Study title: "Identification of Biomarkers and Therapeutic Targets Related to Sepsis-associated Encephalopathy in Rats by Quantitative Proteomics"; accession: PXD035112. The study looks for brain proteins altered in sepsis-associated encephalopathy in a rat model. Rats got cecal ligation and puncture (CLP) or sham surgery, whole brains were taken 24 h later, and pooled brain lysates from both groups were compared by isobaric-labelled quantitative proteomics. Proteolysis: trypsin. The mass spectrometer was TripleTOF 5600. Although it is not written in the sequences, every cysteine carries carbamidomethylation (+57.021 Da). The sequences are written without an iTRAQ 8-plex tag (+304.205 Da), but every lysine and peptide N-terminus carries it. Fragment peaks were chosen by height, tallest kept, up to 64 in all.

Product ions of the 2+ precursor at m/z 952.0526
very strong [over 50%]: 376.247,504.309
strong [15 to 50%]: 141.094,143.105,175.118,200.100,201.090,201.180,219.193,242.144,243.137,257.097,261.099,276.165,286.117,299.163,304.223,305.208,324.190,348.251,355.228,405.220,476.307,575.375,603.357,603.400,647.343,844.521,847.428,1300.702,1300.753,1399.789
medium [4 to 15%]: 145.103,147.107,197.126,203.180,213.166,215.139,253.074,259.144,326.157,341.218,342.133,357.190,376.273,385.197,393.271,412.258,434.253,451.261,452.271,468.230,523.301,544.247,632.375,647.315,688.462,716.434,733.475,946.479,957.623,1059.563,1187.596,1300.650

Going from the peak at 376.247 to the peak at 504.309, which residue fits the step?
Delta = 128.062; match: glutamine (Q) (residue mass 128.059).

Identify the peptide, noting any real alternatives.
AQVLQLVAELEETR
Probability correct: 99%
Alternative assignments: none close

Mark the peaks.
175.12 y(1) +R
276.17 y(2) +T
946.48 y(8)
1059.56 y(9) +L
1300.70 y(11) +LQ
1399.79 y(12) +V
376.25 b(1) +A
504.31 b(2) +Q
844.52 b(5) +VLQ
348.25 a(1)
476.31 a(2)
575.38 a(3)
341.22 QVL internal

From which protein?
Coiled-coil domain containing 136 (Ccdc136, D4AAR7), residues 175 to 188.

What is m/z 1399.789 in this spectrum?
The peak at m/z 1399.789 is y(12): the last 12 residues (VLQLVAELEETR), charge 1+.

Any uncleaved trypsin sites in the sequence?
No missed cleavages.